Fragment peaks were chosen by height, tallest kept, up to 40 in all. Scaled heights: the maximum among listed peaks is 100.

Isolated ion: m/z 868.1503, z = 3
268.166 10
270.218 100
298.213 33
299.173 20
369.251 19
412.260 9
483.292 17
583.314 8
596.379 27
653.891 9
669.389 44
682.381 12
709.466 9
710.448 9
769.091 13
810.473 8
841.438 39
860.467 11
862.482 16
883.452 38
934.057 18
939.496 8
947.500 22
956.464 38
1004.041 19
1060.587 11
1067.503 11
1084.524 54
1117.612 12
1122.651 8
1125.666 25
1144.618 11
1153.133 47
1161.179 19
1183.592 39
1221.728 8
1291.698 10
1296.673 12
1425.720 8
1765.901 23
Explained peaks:
669.39 y5
841.44 y7
956.46 y8
1084.52 y9
1183.59 y10
1296.67 y11
1425.72 y12
1765.90 y15
883.45 y15^2+
947.50 y16^2+
1004.04 y17^2+
1060.59 y18^2+
1117.61 y19^2+
1153.13 y20^2+
769.09 y20^3+
298.21 b2
369.25 b3
483.29 b4
596.38 b5
709.47 b6
653.89 b11^2+
1067.50 y9-17
1144.62 y20-17^2+
270.22 a2
862.48 parent-17^3+
299.17 internal IAN
412.26 internal IANL
583.31 internal PDKEI
682.38 internal PDKEIV
Proposed peptide: K(+56.03)IANLLKPDKEIVQDGDHMIIR
Estimated confidence: 0.85
Alternative assignments: (+56.03)-KIANLLKPDKEIVQDGDHMIIR [0.05]
Chemical formula: C115H196N32O34S
Calculated monoisotopic mass: 2601.4312 Da
Precursor mass error: -0.8 ppm
Share of listed intensity explained: 84%
Protein match: Retinol-binding protein 1 (RBP1, P09455)
Protein positions: 32-53
Observed mass: 2601.429 Da
Residues the ladder does not order: K1-I2, P8-K10, G16-D17, H18-R22

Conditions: Sample from Homo sapiens. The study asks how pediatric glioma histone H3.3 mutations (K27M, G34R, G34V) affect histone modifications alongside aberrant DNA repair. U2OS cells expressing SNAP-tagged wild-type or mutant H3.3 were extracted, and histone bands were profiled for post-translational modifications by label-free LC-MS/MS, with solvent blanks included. Conditions of this sample: strain: U2OS; material: cells (histone gel bands from total extract). The protein sample was treated with trypsin for digestion. Instrument and fragmentation method: Q Exactive HF, HCD.